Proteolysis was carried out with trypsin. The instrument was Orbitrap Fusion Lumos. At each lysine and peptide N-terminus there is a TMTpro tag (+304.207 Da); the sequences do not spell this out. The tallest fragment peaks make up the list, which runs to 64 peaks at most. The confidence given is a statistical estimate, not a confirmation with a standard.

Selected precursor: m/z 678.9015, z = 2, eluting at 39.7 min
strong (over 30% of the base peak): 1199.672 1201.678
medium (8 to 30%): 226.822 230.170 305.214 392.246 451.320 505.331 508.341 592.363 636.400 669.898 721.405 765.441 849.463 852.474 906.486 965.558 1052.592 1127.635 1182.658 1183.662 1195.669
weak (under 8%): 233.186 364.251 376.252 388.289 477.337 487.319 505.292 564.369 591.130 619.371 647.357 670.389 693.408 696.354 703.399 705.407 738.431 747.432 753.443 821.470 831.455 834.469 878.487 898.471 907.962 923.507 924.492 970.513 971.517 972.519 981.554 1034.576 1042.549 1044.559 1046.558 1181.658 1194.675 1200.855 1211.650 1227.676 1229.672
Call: SISEQGK
ID confidence: confident
Next best: nothing close
Mods: only the fixed ones
Formula: C46[13C]14H103N11[15N]4O19
Monoisotopic mass: 1355.7906 Da
Mass error: -1.6 ppm
Matched intensity: 43%
Bonds covered: 6 of 6
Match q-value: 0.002
Residues the ladder does not order: none
Marked peaks:
- 392.246: b1
- 508.341: y2
- 852.474: y5
- 849.463: b5
- 636.400: y3
- 721.405: b4
- 669.898: p-H2O++
- 505.331: b2
- 305.214: intact tag
- 451.320: y1
- 592.363: b3
- 965.558: y6
- 765.441: y4
- 906.486: b6
- 619.371: y3-NH3
- 477.337: a2
- 821.470: a5
- 693.408: a4
- 364.251: a1
- 670.389: p-NH3++
- 487.319: b2-H2O
- 703.399: b4-H2O
- 834.469: y5-H2O
- 747.432: y4-H2O
- 564.369: a3
- 878.487: a6
- 831.455: b5-H2O